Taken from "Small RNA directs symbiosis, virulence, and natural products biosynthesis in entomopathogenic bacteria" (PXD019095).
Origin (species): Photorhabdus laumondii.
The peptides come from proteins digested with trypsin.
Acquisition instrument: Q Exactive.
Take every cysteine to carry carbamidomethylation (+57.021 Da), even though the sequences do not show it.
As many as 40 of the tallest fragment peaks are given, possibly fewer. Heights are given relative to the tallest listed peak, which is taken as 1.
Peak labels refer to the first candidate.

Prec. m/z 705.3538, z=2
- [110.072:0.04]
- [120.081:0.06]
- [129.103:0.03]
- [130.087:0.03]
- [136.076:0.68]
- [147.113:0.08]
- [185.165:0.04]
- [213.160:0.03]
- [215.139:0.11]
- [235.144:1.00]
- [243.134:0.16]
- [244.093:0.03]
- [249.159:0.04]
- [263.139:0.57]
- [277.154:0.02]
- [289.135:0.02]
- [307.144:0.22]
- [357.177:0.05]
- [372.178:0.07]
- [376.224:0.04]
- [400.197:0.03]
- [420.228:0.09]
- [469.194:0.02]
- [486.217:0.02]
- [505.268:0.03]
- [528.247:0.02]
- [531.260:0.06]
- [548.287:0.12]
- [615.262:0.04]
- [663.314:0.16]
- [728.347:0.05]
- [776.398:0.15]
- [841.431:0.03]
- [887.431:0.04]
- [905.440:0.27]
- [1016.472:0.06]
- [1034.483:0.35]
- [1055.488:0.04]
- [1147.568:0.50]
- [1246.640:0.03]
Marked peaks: 147.113 = y1+, 307.144 = y2+, 420.228 = y3+, 548.287 = y4+, 663.314 = y5+, 776.398 = y6+, 905.440 = y7+, 1034.483 = y8+, 1147.568 = y9+, 1246.640 = y10+, 263.139 = b2+, 376.224 = b3+, 505.268 = b4+, 129.103 = y1-H2O+, 130.087 = y1-NH3+, 289.135 = y2-H2O+, 531.260 = y4-NH3+, 887.431 = y7-H2O+, 1016.472 = y8-H2O+, 235.144 = a2+, 185.165 = int VI-CO, 213.160 = int VI, 215.139 = int IE-CO, 243.134 = int IE, 244.093 = int DQ, 357.177 = int LDQ, 372.178 = int IEE, 486.217 = int ELDQ, 136.076 = imm(Y)
Likeliest peptide: YVIEELDQICK
Estimated probability: 99%
Mods: only the fixed ones | Elemental formula: C62H100N14O21S | Precursor mass error: +1.6 ppm | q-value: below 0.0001 | Protein: UPF0325 protein plu0668 (plu0668, Q7N8Q1) | Residues: 78-88 | Species: Photorhabdus laumondii | Precursor neutral mass: 1408.693 Da